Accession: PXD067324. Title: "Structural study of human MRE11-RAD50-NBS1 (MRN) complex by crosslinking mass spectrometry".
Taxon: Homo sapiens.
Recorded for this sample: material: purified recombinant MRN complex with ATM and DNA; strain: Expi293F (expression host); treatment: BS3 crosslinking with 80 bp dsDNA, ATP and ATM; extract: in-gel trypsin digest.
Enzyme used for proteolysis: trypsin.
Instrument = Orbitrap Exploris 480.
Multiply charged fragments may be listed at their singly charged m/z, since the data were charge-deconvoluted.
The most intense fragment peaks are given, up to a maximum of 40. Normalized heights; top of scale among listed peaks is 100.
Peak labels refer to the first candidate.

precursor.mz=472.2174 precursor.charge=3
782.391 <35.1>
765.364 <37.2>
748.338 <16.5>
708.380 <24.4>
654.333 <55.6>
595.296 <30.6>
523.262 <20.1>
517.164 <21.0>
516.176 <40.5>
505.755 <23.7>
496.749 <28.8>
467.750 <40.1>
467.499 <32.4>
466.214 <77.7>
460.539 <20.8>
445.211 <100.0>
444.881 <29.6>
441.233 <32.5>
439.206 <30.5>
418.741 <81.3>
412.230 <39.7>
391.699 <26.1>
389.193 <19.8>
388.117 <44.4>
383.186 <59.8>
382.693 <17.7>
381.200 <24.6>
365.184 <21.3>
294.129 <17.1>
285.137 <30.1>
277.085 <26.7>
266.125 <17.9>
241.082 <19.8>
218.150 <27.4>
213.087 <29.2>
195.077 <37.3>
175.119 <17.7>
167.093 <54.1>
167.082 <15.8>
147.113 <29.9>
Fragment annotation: 147.113 y1 +K | 218.150 y2 +A | 412.230 y3 +H(+57.02) | 654.333 y5 +NQ | 782.391 y6 +Q | 391.699 y6++ | 441.233 y7++ +V | 505.755 y8++ +E | 523.262 y4-NH3 | 765.364 y6-NH3 | 383.186 y6-NH3++ | 496.749 y8-H2O++ | 241.082 b2-NH3 | 388.117 b3-NH3 | 516.176 b4-H2O | 517.164 b4-NH3 | 466.214 prec-H2O+++ | 266.125 int(H(+57.02)A) | 277.085 int(EM(+15.99))
Ranked matches:
1. QEM(+15.99)EVQNQH(+57.02)AK, 0.90
Mods: oxidation on M3 and carbamidomethylation on H9 | Molecular formula: C56H91N19O22S | Calculated monoisotopic mass: 1413.6307 Da | Precursor error: -0.2 ppm | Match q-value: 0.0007 | Precursor neutral mass: 1413.630 Da | Stretches of unproven order: Q1-M3, N7-Q8